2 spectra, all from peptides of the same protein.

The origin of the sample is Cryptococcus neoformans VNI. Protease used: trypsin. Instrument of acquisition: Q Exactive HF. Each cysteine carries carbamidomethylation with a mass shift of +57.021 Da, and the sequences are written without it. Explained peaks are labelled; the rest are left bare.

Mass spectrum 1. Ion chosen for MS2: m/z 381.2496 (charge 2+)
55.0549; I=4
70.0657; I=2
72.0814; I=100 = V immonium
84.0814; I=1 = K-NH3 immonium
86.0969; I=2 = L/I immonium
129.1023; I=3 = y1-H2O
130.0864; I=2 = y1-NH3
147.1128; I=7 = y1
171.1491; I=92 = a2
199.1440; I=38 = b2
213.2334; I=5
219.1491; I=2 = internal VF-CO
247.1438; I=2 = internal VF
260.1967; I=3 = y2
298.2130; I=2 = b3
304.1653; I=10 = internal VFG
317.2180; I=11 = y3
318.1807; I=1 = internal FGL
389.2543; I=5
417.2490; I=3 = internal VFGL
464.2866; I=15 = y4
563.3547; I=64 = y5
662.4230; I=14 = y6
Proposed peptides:
#1 VVVFGLK [very strong]

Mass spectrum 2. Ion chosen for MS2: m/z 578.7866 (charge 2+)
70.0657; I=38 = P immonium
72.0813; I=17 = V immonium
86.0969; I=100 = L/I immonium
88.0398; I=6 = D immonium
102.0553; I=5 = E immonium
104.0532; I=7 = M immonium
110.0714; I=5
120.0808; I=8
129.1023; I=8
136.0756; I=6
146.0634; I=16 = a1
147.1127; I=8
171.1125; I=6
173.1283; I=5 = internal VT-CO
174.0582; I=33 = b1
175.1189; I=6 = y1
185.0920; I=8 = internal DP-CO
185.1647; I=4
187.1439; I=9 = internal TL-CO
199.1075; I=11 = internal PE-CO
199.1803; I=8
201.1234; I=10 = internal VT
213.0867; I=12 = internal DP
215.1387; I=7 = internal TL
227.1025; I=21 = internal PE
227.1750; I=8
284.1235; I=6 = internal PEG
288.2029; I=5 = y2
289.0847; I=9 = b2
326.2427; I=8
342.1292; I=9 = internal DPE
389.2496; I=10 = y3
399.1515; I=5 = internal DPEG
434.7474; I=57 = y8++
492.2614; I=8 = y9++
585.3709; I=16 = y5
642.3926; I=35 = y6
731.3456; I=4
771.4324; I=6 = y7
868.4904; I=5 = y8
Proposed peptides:
#1 (ac)-MDPEGPVTLR [very strong]

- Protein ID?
  Small subunit ribosomal protein S24e (CNAG_01332, J9VKN9).

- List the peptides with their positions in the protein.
  MDPEGPVTLR (1-10), VVVFGLK (57-63).

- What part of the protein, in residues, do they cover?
  Coverage: 17 of 135 residues, 13%.